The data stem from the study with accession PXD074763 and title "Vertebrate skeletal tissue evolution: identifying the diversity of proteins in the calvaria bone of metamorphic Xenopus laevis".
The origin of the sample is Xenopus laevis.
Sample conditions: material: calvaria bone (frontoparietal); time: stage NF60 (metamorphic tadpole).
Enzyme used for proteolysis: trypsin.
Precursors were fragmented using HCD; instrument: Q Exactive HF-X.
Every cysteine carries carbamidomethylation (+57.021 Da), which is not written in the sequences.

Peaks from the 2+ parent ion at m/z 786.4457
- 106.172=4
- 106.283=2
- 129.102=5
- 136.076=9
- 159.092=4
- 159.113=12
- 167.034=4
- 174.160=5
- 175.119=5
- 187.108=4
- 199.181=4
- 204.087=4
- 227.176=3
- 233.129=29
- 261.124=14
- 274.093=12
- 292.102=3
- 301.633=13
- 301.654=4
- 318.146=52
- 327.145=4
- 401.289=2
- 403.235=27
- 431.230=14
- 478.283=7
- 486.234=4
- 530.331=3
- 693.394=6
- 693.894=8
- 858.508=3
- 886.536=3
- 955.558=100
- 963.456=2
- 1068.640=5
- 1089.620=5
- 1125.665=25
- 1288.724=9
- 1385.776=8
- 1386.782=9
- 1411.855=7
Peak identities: 175.119 -> y1, 401.289 -> y3, 530.331 -> y4, 858.508 -> y7, 955.558 -> y8, 478.283 -> y8++, 1068.640 -> y9, 1125.665 -> y10, 1288.724 -> y11, 1385.776 -> y12, 693.394 -> y12++, 187.108 -> b2, 486.234 -> b5-H2O, 159.113 -> a2, 199.181 -> int. IL-CO, 227.176 -> int. IL, 233.129 -> int. PY-CO, 261.124 -> int. PY, 318.146 -> int. PYG, 431.230 -> int. PYGL, 136.076 -> immonium Y, 693.894 -> y12++ isotope, 1386.782 -> y12 isotope
Best match: SVPYGLPTNLEILR - confident
Mods: none | Formula: C72H118N18O21 | Calculated monoisotopic mass: 1570.8719 Da | Bond coverage: 9 of 13 | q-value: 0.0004 | From protein: LRRNT domain-containing protein (XELAEV_18025287mg, A0A974D0J6) | Residues: 436-449 | Observed mass: 1570.877 Da | Order not shown by the fragments: S1-V2, T8-L10